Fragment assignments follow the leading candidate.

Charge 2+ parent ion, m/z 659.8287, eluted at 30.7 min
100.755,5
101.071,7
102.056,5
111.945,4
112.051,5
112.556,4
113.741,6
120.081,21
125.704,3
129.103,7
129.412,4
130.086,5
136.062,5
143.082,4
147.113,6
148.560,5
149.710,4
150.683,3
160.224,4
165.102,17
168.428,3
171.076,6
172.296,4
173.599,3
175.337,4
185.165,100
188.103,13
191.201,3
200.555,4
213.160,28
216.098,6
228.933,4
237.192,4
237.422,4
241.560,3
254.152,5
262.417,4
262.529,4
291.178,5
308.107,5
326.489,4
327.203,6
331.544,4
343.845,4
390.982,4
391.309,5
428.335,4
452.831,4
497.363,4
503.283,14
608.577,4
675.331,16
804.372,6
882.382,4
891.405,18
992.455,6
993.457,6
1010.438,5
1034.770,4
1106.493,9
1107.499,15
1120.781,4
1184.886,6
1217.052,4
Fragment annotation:
m/z 147.113: y1 +K
m/z 503.283: y4 +EQV
m/z 675.331: y6 +GD
m/z 804.372: y7 +E
m/z 891.405: y8 +S
m/z 992.455: y9 +T
m/z 1106.493: y10 +N
m/z 213.160: b2 +LV
m/z 327.203: b3 +N
m/z 129.103: y1-H2O
m/z 130.086: y1-NH3
m/z 185.165: a2
m/z 188.103: int. NT-CO
m/z 216.098: int. NT
m/z 101.071: imm Q
m/z 102.056: imm E
m/z 993.457: y9 M+1
Putative peptide: LVNTSEGDEQVK
Confidence in the match: 99%
Close rivals: none
Mods: none; Neutral mass: 1317.643 Da

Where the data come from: The digesting enzyme was trypsin. The data come from Q Exactive.